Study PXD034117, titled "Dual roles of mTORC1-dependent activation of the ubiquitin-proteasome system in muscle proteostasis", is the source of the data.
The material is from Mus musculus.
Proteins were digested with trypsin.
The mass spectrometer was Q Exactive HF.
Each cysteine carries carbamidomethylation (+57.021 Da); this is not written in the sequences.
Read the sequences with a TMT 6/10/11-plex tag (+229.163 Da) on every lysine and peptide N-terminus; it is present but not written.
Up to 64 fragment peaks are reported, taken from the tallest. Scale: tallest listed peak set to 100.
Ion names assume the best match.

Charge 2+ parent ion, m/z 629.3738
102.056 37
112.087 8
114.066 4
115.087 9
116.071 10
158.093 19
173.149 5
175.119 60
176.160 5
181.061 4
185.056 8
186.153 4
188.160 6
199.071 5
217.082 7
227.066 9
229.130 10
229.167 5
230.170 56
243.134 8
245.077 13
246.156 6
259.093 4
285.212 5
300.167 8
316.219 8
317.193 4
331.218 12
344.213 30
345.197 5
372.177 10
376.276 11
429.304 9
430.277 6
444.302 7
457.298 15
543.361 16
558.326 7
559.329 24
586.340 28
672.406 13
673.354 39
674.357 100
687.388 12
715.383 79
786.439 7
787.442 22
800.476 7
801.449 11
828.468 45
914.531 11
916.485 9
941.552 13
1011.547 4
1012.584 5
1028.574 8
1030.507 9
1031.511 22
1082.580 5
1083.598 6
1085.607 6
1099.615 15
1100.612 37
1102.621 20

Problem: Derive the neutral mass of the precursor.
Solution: The expression (m/z − 1.00728) × 2 evaluates to 1256.733 Da.

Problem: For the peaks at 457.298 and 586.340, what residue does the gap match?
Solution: They sit 129.042 apart, and that matches glutamate (E) (residue mass 129.043).

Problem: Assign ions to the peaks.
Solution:
- 175.12: y1
- 246.16: y2
- 317.19: y3
- 430.28: y4
- 543.36: y5
- 672.41: y6
- 801.45: y7
- 914.53: y8
- 344.21: b1
- 457.30: b2
- 586.34: b3
- 715.38: b4
- 828.47: b5
- 941.55: b6
- 1012.58: b7
- 158.09: y1-NH3
- 229.13: y2-NH3
- 300.17: y3-NH3
- 316.22: a1
- 429.30: a2
- 687.39: a4
- 800.48: a5
- 372.18: int IEE
- 102.06: immonium E
- 112.09: immonium R-NH3
- 230.17: tag ion

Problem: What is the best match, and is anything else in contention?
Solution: NIEEILAAR
Est. probability: 0.99
Lower-ranked matches: none found

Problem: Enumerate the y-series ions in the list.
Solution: y1, y2, y3, y4, y5, y6, y7 and y8.

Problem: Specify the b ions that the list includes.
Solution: b1, b2, b3, b4, b5, b6 and b7.

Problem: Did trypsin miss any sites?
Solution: Missed cleavages: none.